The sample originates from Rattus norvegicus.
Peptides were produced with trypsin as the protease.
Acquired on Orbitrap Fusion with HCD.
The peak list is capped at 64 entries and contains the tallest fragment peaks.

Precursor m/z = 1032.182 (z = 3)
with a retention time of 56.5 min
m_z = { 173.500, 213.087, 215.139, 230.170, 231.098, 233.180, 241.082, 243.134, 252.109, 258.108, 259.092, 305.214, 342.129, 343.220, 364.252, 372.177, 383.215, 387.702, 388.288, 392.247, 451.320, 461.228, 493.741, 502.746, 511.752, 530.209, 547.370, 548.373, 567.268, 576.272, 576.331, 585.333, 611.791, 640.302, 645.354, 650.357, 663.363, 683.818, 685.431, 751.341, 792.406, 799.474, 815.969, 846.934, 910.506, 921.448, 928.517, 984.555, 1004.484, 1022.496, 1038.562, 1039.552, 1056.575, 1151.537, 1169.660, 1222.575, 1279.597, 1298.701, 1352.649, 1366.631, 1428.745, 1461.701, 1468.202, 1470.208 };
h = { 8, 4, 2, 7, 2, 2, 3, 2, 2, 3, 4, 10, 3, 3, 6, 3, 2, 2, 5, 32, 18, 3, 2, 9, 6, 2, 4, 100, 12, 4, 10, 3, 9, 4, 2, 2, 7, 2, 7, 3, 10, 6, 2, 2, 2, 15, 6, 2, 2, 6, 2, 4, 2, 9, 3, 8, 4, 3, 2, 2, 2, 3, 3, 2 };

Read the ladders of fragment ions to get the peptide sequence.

The precursor's neutral mass is 3093.524 Da, given m/z 1032.182 and charge 3+.

Take water plus a proton (19.018) as the start and read the y series from the C-terminus:
y1 451.320: +432.302 = K(+304.21)
y2 548.373: +97.053 = P
y3 685.431: +137.058 = H
y4 799.474: +114.043 = N
y5 928.517: +129.043 = E
y6 1056.575: +128.058 = Q
y7 1169.660: +113.085 = L/I
y8 1298.701: +129.041 = E
Interval from the last y ion to the full peptide (MH+): 1795.83 = a gap of unknown composition

The b ladder begins at 1.007 (a proton) and is read from the N-terminus:
b1 392.247: +391.240 = S with the terminal +304.21
b3 576.331: +184.084 = a gap, perhaps P + S
b4 663.363: +87.032 = S
b5 792.406: +129.043 = E
b6 921.448: +129.042 = E
b7 1022.496: +101.048 = T
b8 1151.537: +129.041 = E
b9 1222.575: +71.038 = A
b10 1279.597: +57.022 = G
b11 1366.631: +87.034 = S

Across the two ladders, b 1366.631 to the complement of y 1298.701: 430.21 = a gap of unknown composition

That gives (+304.21)-S[184.084 Da]SEETEAGS[430.21 Da]ELQENHPK(+304.21); these steps do not settle the rest. Leu and Ile weigh the same, so both are written L.

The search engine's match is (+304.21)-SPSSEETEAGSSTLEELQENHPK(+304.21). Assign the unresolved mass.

184.084 Da is PS, whose residues add up to 184.085.
430.21 Da is STLE, whose residues add up to 430.206.
The peptide's calculated mass is 3093.524 Da.

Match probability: 99%
Fragment assignments: 213.087 int(ET-H2O); 215.139 int(TL); 231.098 int(ET); 241.082 int(EE-H2O); 243.134 int(LE); 252.109 int(NH); 258.108 int(QE); 259.092 int(EE); 305.214 tag ion; 343.220 y(3)(2+); 364.252 a(1); 372.177 int(LEE); 392.247 b(1); 451.320 y(1); 530.209 int(PSSEE); 548.373 y(2); 576.331 b(3); 585.333 y(7)(2+); 645.354 b(4)-H2O; 663.363 b(4); 685.431 y(3); 792.406 b(5); 799.474 y(4); 910.506 y(5)-H2O; 921.448 b(6); 928.517 y(5); 1004.484 b(7)-H2O; 1022.496 b(7); 1038.562 y(6)-H2O; 1039.552 y(6)-NH3; 1056.575 y(6); 1151.537 b(8); 1169.660 y(7); 1222.575 b(9); 1279.597 b(10); 1298.701 y(8); 1366.631 b(11)